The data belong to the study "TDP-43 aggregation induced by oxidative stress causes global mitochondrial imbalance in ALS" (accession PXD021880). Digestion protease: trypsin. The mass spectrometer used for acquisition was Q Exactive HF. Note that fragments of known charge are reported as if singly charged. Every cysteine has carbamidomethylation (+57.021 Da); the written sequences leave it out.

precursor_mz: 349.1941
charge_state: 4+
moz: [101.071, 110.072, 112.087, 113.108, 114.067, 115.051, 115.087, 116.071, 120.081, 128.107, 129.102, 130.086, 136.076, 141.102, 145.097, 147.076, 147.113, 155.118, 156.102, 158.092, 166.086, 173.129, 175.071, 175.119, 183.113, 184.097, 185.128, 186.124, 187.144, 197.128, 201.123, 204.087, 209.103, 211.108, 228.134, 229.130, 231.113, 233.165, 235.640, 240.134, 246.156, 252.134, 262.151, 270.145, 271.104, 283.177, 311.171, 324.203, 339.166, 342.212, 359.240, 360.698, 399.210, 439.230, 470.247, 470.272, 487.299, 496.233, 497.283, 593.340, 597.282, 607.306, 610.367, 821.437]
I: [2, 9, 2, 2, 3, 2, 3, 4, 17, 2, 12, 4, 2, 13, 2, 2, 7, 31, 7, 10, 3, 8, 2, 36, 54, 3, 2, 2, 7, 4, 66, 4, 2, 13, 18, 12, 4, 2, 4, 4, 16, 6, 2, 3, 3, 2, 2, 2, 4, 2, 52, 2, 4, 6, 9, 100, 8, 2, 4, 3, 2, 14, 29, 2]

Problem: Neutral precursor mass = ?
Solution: Evaluating 4 × (m/z − 1.00728) gives 1392.747 Da.

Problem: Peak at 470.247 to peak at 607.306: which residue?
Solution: The gap amounts to 137.059; the matching residue is histidine (H) at residue mass 137.059.

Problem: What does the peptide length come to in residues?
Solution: 13 residues.

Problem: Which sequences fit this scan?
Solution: ISSLTATLHAHSR
Probability correct: 99%

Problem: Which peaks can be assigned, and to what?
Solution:
175.12: y1
262.15: y2
399.21: y3
470.25: y4
607.31: y5
360.70: y6^2+
821.44: y7
201.12: b2
158.09: y1-NH3
183.11: b2-H2O
270.15: b3-H2O
173.13: a2
110.07: H immonium
112.09: R-NH3 immonium

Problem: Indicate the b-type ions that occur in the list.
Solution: b2.

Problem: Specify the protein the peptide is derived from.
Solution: Nucleolar protein 12 (Nol12, Q8BG17), residues 163 to 175.